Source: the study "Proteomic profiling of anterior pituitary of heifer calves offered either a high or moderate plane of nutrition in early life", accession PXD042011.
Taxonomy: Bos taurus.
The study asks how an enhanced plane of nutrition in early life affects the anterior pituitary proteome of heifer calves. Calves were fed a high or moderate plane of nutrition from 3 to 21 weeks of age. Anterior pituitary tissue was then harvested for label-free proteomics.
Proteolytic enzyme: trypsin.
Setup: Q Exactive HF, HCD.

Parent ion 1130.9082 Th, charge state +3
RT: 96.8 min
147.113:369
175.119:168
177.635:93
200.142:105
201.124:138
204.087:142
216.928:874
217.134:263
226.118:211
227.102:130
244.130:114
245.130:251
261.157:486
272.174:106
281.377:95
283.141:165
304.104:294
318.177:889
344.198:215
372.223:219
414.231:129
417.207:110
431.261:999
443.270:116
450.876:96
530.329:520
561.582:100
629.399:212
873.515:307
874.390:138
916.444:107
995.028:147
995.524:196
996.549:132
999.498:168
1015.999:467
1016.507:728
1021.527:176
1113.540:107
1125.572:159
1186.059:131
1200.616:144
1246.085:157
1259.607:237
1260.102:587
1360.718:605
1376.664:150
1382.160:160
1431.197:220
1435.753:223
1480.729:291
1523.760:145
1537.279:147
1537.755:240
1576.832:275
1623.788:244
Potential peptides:
- TLDSWRDEFLIQASPRDPENFPFVVLGNK | fairly high
Modifications: none; Calculated mass: 3389.7044 Da; Bonds covered: 11 of 28; Measured neutral mass: 3389.703 Da; Order not shown by the fragments: T1-D7, E8-I11, Q12-D17, P18-N20, P22-F23
Peaks accounted for: 147.113 is y1+, 261.157 is y2+, 318.177 is y3+, 431.261 is y4+, 530.329 is y5+, 629.399 is y6+, 873.515 is y8+, 1360.718 is y12+, 874.390 is b7+, 1376.664 is b11+, 1015.999 is b17++, 1186.059 is b20++, 1259.607 is b21++, 1431.197 is b24++, 1480.729 is b25++, 1537.279 is b26++, 244.130 is y2-NH3+, 414.231 is y4-NH3+, 999.498 is y18-NH3++, 217.134 is int FP-CO, 227.102 is int PE, 245.130 is int FP, 344.198 is int PFV, 1016.507 is b17++ iso1, 1260.102 is b21++ iso1